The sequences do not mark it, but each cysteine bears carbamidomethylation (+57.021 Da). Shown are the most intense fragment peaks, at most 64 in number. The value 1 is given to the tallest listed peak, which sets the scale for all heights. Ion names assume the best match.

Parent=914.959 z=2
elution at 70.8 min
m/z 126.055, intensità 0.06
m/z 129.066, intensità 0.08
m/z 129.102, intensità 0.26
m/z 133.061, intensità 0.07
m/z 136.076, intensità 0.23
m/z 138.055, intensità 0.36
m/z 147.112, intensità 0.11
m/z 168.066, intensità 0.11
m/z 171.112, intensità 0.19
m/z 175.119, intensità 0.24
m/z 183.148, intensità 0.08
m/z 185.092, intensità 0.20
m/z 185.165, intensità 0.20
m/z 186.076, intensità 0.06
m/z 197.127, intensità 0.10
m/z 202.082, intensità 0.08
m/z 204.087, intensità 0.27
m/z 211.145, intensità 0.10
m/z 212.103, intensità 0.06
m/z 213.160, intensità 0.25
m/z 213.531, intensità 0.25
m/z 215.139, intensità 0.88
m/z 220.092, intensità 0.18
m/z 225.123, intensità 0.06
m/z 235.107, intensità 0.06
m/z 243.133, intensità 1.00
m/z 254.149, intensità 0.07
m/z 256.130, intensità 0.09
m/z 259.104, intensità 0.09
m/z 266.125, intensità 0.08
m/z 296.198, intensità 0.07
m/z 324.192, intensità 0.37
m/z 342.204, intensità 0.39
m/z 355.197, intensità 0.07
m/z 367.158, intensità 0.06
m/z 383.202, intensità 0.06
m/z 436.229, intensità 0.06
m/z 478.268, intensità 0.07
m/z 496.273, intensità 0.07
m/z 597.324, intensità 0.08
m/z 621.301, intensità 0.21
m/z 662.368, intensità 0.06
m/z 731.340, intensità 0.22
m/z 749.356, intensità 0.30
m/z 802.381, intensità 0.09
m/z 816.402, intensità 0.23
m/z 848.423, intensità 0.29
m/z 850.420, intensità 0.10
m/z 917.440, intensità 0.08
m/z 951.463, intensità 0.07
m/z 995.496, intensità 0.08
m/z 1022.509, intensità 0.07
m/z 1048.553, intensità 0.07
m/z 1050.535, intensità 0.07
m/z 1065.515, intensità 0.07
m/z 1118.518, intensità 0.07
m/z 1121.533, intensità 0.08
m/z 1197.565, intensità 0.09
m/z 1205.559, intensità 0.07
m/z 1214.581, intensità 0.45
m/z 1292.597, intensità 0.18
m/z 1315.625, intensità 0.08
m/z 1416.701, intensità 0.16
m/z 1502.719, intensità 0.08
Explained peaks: 133.061 y1; 220.092 y2; 367.158 y3; 731.340 y6; 802.381 y7; 1214.581 y11; 1315.625 y12; 850.420 y16^2+; 243.133 b2; 342.204 b3; 202.082 y2-H2O; 1197.565 y11-NH3; 225.123 b2-H2O; 324.192 b3-H2O; 496.273 b5-H2O; 597.324 b6-H2O; 215.139 a2; 171.112 internal VA; 185.165 internal IV-CO; 213.160 internal IV; 235.107 internal FS; 266.125 internal HQ; 436.229 internal VAHQ; 621.301 internal PDTVAH
Leading candidate: EIVATTPDTVAHQVFSN (0.99)
PTMs: none
Chemical formula: C80H125N21O28
Backbone bonds with an ion: 10 of 16
Observed mass: 1827.903 Da
Specificity: one end was not made by the enzyme
Residues the ladder does not order: A4-T5, P7-V10, H12-V14

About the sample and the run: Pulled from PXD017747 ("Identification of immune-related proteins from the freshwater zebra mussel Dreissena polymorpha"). Sample from Dreissena polymorpha. The sample was digested using trypsin. Instrument | Q Exactive HF.